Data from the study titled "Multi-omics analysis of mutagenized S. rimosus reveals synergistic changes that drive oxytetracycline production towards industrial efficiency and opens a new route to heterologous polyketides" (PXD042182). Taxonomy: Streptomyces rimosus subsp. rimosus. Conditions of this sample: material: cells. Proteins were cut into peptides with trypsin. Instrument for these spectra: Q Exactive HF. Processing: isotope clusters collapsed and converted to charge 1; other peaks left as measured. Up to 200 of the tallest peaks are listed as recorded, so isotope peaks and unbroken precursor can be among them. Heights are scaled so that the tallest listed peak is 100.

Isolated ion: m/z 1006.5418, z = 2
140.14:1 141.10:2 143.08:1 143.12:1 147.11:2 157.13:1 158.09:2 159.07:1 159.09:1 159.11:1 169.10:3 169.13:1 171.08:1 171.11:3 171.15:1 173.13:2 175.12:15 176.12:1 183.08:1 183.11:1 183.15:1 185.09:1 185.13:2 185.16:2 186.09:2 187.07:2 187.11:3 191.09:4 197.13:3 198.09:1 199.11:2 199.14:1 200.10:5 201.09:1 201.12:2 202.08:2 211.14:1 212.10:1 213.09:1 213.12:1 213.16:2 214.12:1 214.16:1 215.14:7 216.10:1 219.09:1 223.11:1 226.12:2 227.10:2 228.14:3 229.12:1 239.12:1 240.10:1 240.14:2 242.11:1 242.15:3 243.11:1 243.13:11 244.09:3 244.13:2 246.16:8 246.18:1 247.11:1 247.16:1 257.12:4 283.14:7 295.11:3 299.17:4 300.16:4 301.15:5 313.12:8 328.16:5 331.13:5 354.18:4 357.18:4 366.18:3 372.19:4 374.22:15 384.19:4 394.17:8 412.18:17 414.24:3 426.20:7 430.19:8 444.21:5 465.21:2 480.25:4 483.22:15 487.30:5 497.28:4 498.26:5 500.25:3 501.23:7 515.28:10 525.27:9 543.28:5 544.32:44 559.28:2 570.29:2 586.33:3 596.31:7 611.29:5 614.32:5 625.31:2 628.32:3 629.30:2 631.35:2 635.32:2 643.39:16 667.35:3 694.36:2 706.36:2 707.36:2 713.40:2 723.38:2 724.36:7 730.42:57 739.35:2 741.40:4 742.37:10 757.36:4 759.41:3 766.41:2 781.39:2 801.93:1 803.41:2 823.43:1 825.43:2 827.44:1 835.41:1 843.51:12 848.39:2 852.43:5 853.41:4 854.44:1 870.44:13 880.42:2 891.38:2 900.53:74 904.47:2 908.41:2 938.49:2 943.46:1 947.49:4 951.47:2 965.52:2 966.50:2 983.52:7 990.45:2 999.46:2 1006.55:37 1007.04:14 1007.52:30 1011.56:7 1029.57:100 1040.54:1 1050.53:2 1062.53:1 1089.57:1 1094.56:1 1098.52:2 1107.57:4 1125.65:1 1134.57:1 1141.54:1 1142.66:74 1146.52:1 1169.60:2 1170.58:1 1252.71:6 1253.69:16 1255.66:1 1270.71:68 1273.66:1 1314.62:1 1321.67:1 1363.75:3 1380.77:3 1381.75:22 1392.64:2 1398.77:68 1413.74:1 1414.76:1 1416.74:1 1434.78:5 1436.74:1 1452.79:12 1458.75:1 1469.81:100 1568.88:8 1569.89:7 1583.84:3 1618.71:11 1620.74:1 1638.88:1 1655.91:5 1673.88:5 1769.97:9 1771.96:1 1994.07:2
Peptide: IEGGSVAQQIEGLSVGLQAR, 99%
PTMs: none
Formula: C85H146N26O30
Calculated mass: 2011.0698 Da
Precursor mass error: -0.4 ppm
Intensity explained: 71%
Backbone bonds with an ion: 18 of 19
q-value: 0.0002
Source protein: Sporulation-control protein spo0M (spo0M, A0ABY3ZEF1)
Species: Streptomyces rimosus
Observed mass: 2011.069 Da
Stretches of unproven order: I1-E2
Ions assigned:
ion	m/z
y10	1029.57
y14	1469.81
y11	1142.66
y9	900.53
y12	1270.71
y13	1398.77
y7	730.42
y5	544.32
y13-NH3	1381.75
y12-NH3	1253.69
y6	643.39
y1	175.12
y3	374.22
b9	870.44
y14-NH3	1452.79
y8	843.51
b2	243.13
y10++	515.28
b8	742.37
b6-H2O	525.27
y18	1769.97
y2	246.16
y15	1568.88
b8-H2O	724.36
b5-H2O	426.20
b10	983.52
y15 13C	1569.89
y10-H2O	1011.56
b7-H2O	596.31
a2	215.14
y12-H2O	1252.71
b5	444.21
b7	614.32
internal-GGSV	301.15
y16	1655.91
internal-AQQ	328.16
b6	543.28
y4	487.30
internal-AQ	200.10
internal-EGGS	331.13
b9-H2O	852.43
b4	357.18
internal-VAQ	299.17
b3	300.16
internal-QQ	257.12
b9-NH3	853.41
internal-SV-H2O	169.10
internal-VA	171.11
internal-EGG	244.09
internal-QI	242.15
y13-H2O	1380.77
internal-SV	187.11
b10-NH3	966.50
internal-GGS	202.08
internal-LS	201.12
y7-NH3	713.40
b10-H2O	965.52
internal-LS-CO	173.13
b12	1169.60
internal-EG	187.07
y1-NH3	158.09
internal-QI-CO	214.16
internal-SV-CO	159.11
y1 13C	176.12
b17	1638.88
b11-H2O	1094.56
internal-LS-H2O	183.11
internal-VA-CO	143.12
y2 13C	247.16